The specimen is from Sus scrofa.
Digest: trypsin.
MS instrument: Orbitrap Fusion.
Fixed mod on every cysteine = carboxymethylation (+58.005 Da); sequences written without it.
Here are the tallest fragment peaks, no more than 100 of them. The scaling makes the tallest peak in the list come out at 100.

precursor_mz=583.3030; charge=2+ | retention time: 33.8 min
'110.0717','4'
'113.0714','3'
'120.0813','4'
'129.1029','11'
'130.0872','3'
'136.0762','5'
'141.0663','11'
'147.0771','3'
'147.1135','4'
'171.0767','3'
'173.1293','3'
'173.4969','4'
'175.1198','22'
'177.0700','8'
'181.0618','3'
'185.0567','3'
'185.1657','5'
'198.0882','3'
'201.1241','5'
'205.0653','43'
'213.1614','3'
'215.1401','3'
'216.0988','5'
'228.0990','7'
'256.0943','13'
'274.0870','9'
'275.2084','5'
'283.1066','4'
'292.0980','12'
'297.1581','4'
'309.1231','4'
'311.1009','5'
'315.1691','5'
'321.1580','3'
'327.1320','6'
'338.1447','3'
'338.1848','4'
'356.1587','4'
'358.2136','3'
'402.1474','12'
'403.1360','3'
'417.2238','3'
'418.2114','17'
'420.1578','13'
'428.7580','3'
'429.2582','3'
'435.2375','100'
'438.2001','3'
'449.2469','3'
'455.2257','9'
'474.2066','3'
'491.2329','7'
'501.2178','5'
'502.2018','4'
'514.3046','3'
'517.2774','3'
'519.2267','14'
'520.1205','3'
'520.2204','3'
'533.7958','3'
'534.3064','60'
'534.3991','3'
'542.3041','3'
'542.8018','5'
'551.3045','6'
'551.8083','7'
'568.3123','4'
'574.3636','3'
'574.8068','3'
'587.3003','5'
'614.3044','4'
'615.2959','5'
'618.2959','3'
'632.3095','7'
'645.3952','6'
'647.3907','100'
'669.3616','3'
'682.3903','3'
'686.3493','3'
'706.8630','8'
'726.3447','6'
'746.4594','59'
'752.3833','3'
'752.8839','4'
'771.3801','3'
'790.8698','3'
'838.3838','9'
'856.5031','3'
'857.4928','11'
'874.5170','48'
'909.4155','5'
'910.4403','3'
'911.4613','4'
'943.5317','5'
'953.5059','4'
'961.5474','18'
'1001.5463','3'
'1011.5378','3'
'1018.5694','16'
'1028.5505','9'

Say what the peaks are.
y5 = 647.3907, y3 = 435.2375, y4 = 534.3064, y6 = 746.4594, y7 = 874.5170, b2 = 205.0653, y1 = 175.1198, y8 = 961.5474, y3-NH3 = 418.2114, y9 = 1018.5694, b5 = 519.2267, b4 = 420.1578, b3 = 292.0980, b4-H2O = 402.1474, y7-NH3 = 857.4928, b2-CH4SO = 141.0663, b5-CH4SO = 455.2257, b3-H2O = 274.0870, a2 = 177.0700, b3-CH4SO = 228.0990, a5 = 491.2329, b6 = 632.3095, int. SQ = 216.0988, int. VI-CO = 185.1657, b5-H2O = 501.2178, int. SQV = 315.1691, imm. Y = 136.0762, b6-CH4SO = 568.3123, int. SQV-H2O = 297.1581, b5-NH3 = 502.2018, b6-H2O = 614.3044, y2 = 338.1848, b4-CH4SO = 356.1587, y4-NH3 = 517.2774, int. VI = 213.1614, int. SQ-H2O = 198.0882, y3-H2O = 417.2238, y2-NH3 = 321.1580, y9-NH3 = 1001.5463

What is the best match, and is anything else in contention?
M[Oxidation]GSQVIVPYR (99%)

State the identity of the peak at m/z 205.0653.
m/z 205.0653, ion b2, the first 2 residues (MG), charge 1+.

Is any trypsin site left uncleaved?
No missed sites.